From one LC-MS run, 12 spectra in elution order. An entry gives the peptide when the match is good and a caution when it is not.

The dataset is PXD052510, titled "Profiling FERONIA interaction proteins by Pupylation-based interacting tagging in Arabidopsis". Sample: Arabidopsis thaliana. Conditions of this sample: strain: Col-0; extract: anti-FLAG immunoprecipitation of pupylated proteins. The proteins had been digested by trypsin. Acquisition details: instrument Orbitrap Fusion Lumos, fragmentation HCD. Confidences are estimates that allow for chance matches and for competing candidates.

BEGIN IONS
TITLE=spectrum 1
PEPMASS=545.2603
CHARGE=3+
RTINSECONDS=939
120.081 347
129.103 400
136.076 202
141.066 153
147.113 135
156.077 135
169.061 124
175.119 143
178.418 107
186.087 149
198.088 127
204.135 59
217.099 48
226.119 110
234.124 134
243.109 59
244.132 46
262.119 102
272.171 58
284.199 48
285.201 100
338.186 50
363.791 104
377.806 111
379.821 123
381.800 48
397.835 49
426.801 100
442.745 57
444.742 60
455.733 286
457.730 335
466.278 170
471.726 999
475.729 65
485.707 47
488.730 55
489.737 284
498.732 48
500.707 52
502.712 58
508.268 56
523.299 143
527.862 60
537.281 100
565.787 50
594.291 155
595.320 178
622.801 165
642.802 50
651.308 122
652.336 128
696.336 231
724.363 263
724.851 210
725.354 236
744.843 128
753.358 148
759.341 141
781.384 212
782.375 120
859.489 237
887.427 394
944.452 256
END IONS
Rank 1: [+57.0215]-ANFNDKYEEYRK
Probability: 40%
Not ruled out: ANFND[+57.0215]KYEEYRK, 30%
Observed mass: 1632.759 Da
Peak labels, taking the likeliest candidate:
mz,ion
120.081,immonium F
129.103,y1-H2O
136.076,immonium Y
147.113,y1
243.109,b2
466.278,y3
508.268,y7 2+
595.320,y4
622.801,y9 2+
696.336,y10 2+
724.363,y5
744.843,y11-NH3 2+
753.358,y11 2+
887.427,y6

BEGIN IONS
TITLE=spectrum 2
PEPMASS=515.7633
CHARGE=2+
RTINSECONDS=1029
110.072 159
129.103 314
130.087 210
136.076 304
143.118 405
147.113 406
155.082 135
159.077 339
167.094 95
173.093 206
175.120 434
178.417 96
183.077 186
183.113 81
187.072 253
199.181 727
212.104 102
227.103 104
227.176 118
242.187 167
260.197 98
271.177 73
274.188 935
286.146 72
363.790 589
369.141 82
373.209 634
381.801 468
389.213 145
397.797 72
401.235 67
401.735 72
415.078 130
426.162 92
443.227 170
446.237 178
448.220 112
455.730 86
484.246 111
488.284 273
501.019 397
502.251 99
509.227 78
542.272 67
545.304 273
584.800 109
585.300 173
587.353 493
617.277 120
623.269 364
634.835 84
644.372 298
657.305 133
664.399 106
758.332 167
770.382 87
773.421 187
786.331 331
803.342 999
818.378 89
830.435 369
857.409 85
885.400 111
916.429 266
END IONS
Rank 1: EAGE[+57.0215]VVDVR
Probability: 45%
Not ruled out: EAGEVVD[+57.0215]VR, 30%
Observed mass: 1029.512 Da
Peak labels, taking the likeliest candidate:
mz,ion
173.093,a2
175.120,y1
183.077,b2-H2O
274.188,y2
389.213,y3
426.162,b4-H2O
488.284,y4
587.353,y5
773.421,y6
830.435,y7

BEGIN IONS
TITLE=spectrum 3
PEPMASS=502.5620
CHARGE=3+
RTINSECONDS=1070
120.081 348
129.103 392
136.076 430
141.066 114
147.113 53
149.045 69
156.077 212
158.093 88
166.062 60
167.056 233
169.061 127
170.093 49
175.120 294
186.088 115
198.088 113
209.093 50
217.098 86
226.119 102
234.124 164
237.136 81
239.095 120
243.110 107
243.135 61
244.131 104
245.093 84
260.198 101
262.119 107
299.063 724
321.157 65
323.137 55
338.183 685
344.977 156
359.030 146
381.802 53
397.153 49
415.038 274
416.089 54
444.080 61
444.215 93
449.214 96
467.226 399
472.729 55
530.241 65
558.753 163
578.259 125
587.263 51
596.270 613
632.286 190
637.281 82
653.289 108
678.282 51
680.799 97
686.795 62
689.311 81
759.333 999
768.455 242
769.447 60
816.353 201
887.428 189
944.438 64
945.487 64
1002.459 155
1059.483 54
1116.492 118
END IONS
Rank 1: none found
Observed mass: 1504.664 Da

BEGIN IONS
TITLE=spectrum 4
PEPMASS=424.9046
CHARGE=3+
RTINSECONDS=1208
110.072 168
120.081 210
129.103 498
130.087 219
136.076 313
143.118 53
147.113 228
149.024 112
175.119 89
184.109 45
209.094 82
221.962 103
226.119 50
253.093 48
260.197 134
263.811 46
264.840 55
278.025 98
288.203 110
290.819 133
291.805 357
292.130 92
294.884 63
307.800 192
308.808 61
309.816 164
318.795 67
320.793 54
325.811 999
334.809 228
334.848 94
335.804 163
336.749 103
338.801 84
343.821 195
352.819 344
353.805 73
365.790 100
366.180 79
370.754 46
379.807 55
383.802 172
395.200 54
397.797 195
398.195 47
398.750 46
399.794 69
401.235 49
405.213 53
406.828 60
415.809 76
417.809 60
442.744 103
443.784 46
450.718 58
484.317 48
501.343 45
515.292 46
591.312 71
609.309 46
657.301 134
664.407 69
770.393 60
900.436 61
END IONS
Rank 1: N[+0.9840]KLDHYQILK
Probability: 98%
Not ruled out: none
Modifications: deamidation on N1
Observed mass: 1271.692 Da
Peak labels:
mz,ion
110.072,immonium H
129.103,y1-H2O
130.087,y1-NH3
136.076,immonium Y
147.113,y1
226.119,b2-H2O
260.197,y2
401.235,y6 2+
450.718,b7 2+
484.317,y4-NH3
501.343,y4
515.292,y8 2+
609.309,b5
664.407,y5
900.436,b7

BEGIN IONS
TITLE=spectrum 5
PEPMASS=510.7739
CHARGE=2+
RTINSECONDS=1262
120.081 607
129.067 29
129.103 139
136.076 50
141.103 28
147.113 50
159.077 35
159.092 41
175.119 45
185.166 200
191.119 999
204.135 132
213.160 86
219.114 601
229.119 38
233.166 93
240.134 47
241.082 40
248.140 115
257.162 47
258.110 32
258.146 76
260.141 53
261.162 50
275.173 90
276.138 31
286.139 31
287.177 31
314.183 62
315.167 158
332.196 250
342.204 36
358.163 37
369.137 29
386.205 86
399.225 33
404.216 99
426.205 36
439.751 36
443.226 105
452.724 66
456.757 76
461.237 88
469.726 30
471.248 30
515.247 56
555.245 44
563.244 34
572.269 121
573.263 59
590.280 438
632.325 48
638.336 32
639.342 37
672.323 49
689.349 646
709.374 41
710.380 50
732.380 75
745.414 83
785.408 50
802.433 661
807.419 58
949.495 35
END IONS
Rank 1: AFLVEE[+57.0215]QK
Probability: 40%
Not ruled out: AFLVE[+57.0215]EQK, 35%
Observed mass: 1019.533 Da
Peak labels, taking the likeliest candidate:
mz,ion
120.081,immonium F
129.103,y1-H2O
147.113,y1
185.166,internal LV-CO
191.119,a2
213.160,internal LV
219.114,b2
229.119,internal VE
233.166,internal FL-CO
257.162,y2-H2O
258.146,y2-NH3
261.162,internal FL
275.173,y2
332.196,b3
342.204,internal LVE
443.226,y3-H2O
461.237,y3
572.269,y4-H2O
590.280,y4
672.323,y5-NH3
689.349,y5
785.408,y6-NH3
802.433,y6
949.495,y7

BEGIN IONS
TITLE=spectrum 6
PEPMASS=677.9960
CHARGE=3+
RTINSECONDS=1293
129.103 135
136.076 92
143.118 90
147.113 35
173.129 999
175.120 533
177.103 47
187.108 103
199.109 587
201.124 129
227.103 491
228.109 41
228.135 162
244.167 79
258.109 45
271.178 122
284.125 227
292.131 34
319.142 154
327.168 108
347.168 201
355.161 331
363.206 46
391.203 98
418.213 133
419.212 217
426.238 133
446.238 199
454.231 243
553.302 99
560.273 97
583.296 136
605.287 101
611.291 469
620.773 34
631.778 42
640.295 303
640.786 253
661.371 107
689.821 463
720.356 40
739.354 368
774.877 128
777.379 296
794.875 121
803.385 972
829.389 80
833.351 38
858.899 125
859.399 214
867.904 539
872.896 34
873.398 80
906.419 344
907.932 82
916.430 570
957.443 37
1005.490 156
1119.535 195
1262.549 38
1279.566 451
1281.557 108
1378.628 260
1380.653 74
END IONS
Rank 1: SIPEGAVVC[+57.0215]NVEH[+57.0215]HVGDR
Probability: 65%
Not ruled out: SIPEGAVVC[+57.0215]NVE[+57.0215]HHVGDR, 5%
Observed mass: 2030.966 Da
Peak labels, taking the likeliest candidate:
mz,ion
173.129,a2
175.120,y1
199.109,internal PE-CO
201.124,b2
227.103,internal PE
228.109,internal PE 13C
228.135,internal GAV
258.109,internal EGA
284.125,internal PEG
347.168,y3
355.161,internal PEGA
446.238,y4
454.231,internal PEGAV
553.302,internal PEGAVV
560.273,y9 2+
583.296,y5
611.291,y16 3+
631.778,y10-NH3 2+
689.821,y11 2+
739.354,y12 2+
774.877,y13 2+
777.379,y6
794.875,y14-NH3 2+
803.385,y14 2+
858.899,y15-H2O 2+
859.399,y15-NH3 2+
867.904,y15 2+
906.419,y7
916.430,y16 2+
1005.490,y8
1119.535,y9
1262.549,y10-NH3
1279.566,y10
1378.628,y11

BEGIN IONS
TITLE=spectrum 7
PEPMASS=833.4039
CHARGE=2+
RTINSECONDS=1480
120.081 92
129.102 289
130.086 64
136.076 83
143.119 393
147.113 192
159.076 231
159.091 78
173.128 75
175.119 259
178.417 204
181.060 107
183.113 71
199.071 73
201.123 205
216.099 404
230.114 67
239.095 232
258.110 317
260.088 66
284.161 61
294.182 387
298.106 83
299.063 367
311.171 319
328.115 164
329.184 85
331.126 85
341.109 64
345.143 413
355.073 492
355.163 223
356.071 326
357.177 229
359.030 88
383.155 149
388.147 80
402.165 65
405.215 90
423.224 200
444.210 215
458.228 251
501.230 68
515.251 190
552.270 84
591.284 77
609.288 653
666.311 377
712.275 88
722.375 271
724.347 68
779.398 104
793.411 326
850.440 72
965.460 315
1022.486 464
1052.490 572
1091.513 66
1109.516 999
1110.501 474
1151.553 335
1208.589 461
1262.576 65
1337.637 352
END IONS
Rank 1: ISQEVSGD[+57.0215]ALGEEFK
Probability: 35%
Not ruled out: LSQEVSGD[+57.0215]ALGEEFK, 35%
Observed mass: 1664.793 Da
Peak labels, taking the likeliest candidate:
mz,ion
120.081,immonium F
129.102,y1-H2O
130.086,y1-NH3
147.113,y1
173.128,a2
183.113,b2-H2O
201.123,b2
216.099,internal SQ
230.114,internal QE-CO
258.110,internal QE
294.182,y2
311.171,b3-H2O
329.184,b3
345.143,internal SQE
357.177,internal QEV
388.147,internal SGD[+57.0215]A
405.215,y3-H2O
423.224,y3
444.210,internal SQEV
458.228,b4
552.270,y4
591.284,y5-H2O
609.288,y5
722.375,y6
724.347,y13-H2O 2+
793.411,y7
965.460,y8
1022.486,y9
1091.513,y10-H2O
1109.516,y10
1208.589,y11
1337.637,y12

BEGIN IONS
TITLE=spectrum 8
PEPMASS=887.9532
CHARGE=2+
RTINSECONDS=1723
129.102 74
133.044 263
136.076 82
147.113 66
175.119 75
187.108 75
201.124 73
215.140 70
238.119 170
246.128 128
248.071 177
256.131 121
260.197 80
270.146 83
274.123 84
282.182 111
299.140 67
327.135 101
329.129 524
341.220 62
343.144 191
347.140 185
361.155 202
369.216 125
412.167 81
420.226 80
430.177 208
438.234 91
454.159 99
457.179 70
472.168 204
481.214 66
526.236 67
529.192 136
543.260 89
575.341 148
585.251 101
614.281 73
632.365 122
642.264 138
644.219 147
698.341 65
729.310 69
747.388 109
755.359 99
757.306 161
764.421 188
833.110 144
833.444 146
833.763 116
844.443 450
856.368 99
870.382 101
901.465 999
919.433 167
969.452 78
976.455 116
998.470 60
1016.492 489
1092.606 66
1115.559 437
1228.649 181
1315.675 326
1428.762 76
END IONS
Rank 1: VSC[+57.0215]LSIVD[+57.0215]PGDSDIIK
Probability: 30%
Not ruled out: VSC[+57.0215]LSIVDPGD[+57.0215]SDIIK, 25%; VSC[+57.0215]LSIVDPGDSD[+57.0215]IIK, 15%
Observed mass: 1773.892 Da
Peak labels, taking the likeliest candidate:
mz,ion
129.102,y1-H2O
133.044,immonium C(cam)
147.113,y1
187.108,b2
260.197,y2
329.129,b3-H2O
343.144,internal SC[+57.0215]L-H2O
347.140,b3
361.155,internal SC[+57.0215]L
472.168,internal PGDSD
575.341,y5
585.251,internal PGDSDI
747.388,y7
844.443,y8
1016.492,y9
1115.559,y10
1228.649,y11
1315.675,y12
1428.762,y13

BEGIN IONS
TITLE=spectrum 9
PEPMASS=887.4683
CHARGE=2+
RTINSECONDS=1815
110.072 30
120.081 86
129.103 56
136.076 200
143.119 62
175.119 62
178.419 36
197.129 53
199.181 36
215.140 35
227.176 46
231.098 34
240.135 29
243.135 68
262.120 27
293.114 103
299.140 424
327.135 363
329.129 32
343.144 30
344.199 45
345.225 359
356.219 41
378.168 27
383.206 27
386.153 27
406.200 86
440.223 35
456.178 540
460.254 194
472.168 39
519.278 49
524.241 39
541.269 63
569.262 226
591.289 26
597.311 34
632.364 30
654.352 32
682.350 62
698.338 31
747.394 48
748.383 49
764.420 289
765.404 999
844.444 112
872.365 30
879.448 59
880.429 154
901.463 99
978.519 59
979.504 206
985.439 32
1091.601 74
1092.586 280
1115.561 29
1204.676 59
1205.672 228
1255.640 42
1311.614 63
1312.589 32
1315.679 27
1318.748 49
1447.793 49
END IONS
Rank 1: YYEIILVDPAHN[+0.9840]AVR
Probability: 99%
Not ruled out: none
Modifications: deamidation on N12
Observed mass: 1772.922 Da
Peak labels:
mz,ion
110.072,immonium H
136.076,immonium Y
175.119,y1
199.181,internal II-CO
215.140,internal EI-CO
227.176,internal II
243.135,internal EI
293.114,internal YE
299.140,a2
327.135,b2
345.225,y3
356.219,internal EII
383.206,y7 2+
406.200,internal YEI
456.178,b3
460.254,y4
541.269,a4
569.262,b4
591.289,internal PAHN[+0.9840]AV
597.311,y5
654.352,a5
682.350,b5
748.383,y7-NH3
765.404,y7
880.429,y8
979.504,y9
1092.586,y10
1205.672,y11
1318.748,y12
1447.793,y13

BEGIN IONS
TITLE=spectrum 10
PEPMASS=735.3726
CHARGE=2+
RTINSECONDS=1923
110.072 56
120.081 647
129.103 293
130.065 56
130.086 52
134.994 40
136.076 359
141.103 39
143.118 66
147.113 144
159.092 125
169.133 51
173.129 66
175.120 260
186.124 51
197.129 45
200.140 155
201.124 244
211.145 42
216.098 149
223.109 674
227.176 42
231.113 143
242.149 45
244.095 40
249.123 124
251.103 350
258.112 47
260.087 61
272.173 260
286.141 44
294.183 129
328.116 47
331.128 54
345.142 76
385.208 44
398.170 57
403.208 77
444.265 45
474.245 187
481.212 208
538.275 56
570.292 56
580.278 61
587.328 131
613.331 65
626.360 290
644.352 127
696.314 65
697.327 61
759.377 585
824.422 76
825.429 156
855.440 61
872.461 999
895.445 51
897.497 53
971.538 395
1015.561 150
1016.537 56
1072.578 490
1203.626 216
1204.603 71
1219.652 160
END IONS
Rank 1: SYFTVLD[+57.0215]LANNR
Probability: 75%
Not ruled out: none
Observed mass: 1468.731 Da
Peak labels:
mz,ion
120.081,immonium F
136.076,immonium Y
173.129,internal TV-CO
175.120,y1
201.124,internal TV
223.109,a2
231.113,internal FT-H2O
249.123,internal FT
251.103,b2
286.141,internal LD[+57.0215]
385.208,internal VLD[+57.0215]
398.170,b3
403.208,y3
474.245,y4
481.212,b4-H2O
570.292,y5-NH3
580.278,b5-H2O
587.328,y5
759.377,y6
855.440,y7-NH3
872.461,y7
971.538,y8
1072.578,y9
1219.652,y10

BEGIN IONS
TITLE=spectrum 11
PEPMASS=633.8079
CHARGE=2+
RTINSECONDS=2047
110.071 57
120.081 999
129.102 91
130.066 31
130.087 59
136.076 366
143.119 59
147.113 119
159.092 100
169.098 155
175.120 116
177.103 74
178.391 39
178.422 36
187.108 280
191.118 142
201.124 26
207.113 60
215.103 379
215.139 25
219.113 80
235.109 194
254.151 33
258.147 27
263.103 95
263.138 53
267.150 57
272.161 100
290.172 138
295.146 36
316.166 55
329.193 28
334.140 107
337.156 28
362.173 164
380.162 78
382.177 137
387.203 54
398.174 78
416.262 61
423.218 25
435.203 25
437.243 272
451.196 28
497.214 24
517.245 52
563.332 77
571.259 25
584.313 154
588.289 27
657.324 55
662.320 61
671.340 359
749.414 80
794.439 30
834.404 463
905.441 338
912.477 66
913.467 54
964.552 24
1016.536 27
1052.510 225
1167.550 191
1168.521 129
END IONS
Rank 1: VDFAYSFFE[+14.0157]K
Probability: 90%
Not ruled out: none
Modifications: methylation on E9
Observed mass: 1265.601 Da
Peak labels:
mz,ion
120.081,immonium F
129.102,y1-H2O
130.087,y1-NH3
136.076,immonium Y
147.113,y1
187.108,a2
191.118,internal FA-CO
207.113,internal AY-CO
215.103,b2
219.113,internal FA
235.109,internal AY
263.103,internal DF
267.150,internal FF-CO
272.161,y2-H2O
290.172,y2
295.146,internal FF
334.140,internal DFA
362.173,b3
380.162,internal YSF-H2O
382.177,internal FAY
398.174,internal YSF
437.243,y3
584.313,y4
671.340,y5
834.404,y6
905.441,y7
1052.510,y8
1167.550,y9

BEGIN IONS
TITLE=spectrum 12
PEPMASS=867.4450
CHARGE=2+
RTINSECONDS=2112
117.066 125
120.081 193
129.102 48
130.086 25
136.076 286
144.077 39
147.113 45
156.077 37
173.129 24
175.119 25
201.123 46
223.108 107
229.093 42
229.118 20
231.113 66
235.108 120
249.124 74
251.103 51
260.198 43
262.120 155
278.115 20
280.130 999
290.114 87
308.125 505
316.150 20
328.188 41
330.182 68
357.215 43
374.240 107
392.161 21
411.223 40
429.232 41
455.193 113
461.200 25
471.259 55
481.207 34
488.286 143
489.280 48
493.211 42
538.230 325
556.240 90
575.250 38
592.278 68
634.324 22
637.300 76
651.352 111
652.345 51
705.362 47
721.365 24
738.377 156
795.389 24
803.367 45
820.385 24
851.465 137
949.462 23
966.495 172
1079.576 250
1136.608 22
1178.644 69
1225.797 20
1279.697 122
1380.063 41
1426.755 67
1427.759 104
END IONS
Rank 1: [+57.0215]-SYFTVLDLSYNNLK
Probability: 70%
Not ruled out: none
Observed mass: 1732.875 Da
Peak labels:
mz,ion
117.066,a1
120.081,immonium F
129.102,y1-H2O
130.086,y1-NH3
136.076,immonium Y
147.113,y1
173.129,internal TV-CO
201.123,internal TV
223.108,internal SY-CO
229.093,internal NN
229.118,internal LD
231.113,internal FT-H2O
249.124,internal FT
251.103,internal SY
260.198,y2
278.115,internal YN
280.130,a2
290.114,b2-H2O
308.125,b2
316.150,internal DLS
328.188,internal VLD
357.215,y3-NH3
374.240,y3
392.161,internal YNN
429.232,internal TVLD
455.193,b3
471.259,y4-NH3
488.286,y4
538.230,b4-H2O
556.240,b4
634.324,y5-NH3
637.300,b5-H2O
651.352,y5
705.362,y12-NH3 2+
721.365,y6-NH3
738.377,y6
851.465,y7
949.462,y8-NH3
966.495,y8
1079.576,y9
1178.644,y10
1279.697,y11
1426.755,y12
1427.759,y12 13C